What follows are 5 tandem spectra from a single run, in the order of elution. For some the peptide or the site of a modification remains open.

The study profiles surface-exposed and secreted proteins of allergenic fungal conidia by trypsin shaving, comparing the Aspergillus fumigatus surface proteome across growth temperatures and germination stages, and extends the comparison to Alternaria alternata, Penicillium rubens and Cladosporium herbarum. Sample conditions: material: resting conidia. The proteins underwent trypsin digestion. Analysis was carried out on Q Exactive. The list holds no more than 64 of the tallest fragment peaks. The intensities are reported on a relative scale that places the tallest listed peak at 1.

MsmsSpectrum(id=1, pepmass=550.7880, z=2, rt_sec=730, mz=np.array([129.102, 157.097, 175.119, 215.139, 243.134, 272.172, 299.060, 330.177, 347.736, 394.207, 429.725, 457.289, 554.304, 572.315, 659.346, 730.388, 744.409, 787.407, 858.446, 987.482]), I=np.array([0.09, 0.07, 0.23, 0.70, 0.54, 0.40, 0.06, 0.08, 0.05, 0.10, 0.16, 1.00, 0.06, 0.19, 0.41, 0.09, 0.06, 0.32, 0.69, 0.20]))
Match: no reliable match
Observed mass: 1099.561 Da

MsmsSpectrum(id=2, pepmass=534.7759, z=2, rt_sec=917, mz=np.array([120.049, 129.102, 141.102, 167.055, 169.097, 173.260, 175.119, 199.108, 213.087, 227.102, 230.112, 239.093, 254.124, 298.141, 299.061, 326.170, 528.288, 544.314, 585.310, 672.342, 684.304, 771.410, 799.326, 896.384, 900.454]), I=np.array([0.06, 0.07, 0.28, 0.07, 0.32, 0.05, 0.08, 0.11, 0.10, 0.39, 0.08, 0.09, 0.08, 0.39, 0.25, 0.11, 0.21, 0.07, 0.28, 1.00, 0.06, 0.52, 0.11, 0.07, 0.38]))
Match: APEVSGPGAGAR
Assignment confidence: confident, 99%
Other contenders: none
Formula: C44H73N15O16
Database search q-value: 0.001
Source protein: Uncharacterized protein (AFUA_3G09990, Q4WXM1)
Observed mass: 1067.537 Da
What each peak is: y1 (175.12), y6 (528.29), y7 (585.31), y8 (672.34), y9 (771.41), y10 (900.45), b2 (169.10), b3 (298.14), a2 (141.10), internal PE-CO (199.11), internal PE (227.10), internal PEV (326.17)

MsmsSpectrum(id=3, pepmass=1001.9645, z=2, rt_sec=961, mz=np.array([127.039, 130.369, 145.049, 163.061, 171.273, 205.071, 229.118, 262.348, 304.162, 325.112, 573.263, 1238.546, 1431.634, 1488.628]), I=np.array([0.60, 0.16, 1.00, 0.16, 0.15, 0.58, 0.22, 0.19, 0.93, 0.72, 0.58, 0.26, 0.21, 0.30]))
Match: DIASKGGHASSGSFQPGDER
Assignment confidence: fairly confident, 90%
Other contenders: none
Formula: C82H127N27O32
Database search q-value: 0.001
Source protein: Conidiation-specific protein (Con-10), putative (AFUA_6G03210, Q4WD20)
Observed mass: 2001.914 Da
What each peak is: y2 (304.16), y5 (573.26), y14 (1431.63), b2 (229.12)

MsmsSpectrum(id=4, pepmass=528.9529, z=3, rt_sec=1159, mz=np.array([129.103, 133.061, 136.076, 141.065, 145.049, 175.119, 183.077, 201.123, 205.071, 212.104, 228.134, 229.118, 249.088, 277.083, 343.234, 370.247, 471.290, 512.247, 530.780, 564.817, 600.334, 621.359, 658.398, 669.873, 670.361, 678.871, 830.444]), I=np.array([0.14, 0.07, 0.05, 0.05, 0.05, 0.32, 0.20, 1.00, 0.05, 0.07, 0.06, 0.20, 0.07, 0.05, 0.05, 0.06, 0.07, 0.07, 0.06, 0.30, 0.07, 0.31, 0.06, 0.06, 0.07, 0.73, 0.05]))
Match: DIDLAARGDGVKAQR
Assignment confidence: fairly confident, 90%
Other contenders: none
Formula: C65H113N23O23
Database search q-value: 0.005
Source protein: adenosine deaminase (AFUA_3G15090, Q4WZ26)
Observed mass: 1583.837 Da
What each peak is: y1 (175.12), y6 (658.40), y8 (830.44), y11++ (564.82), y12++ (621.36), y13++ (678.87), b2 (229.12), y13-H2O++ (669.87), y13-NH3++ (670.36), a2 (201.12)

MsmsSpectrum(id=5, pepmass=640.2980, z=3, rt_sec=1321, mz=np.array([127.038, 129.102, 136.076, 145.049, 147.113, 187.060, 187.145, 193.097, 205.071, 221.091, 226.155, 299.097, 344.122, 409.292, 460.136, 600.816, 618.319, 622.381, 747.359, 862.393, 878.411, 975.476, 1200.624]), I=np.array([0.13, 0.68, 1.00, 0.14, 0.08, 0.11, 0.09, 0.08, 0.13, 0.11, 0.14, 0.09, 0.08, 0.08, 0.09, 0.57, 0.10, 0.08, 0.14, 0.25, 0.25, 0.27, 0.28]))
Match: YGGDNPDPKLDEESVRQ
Assignment confidence: fairly confident, 90%
Other contenders: none
Formula: C80H123N23O32
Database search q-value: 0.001
Source protein: MFS peptide transporter, putative (AFUA_8G02550, Q4WBJ9)
Observed mass: 1917.872 Da
What each peak is: y5 (618.32), y6 (747.36), y7 (862.39), y8 (975.48), y10 (1200.62), y10++ (600.82), y16++ (878.41), b2 (221.09), a2 (193.10), internal PK (226.16), internal GGDN (344.12), Imm-Y (136.08)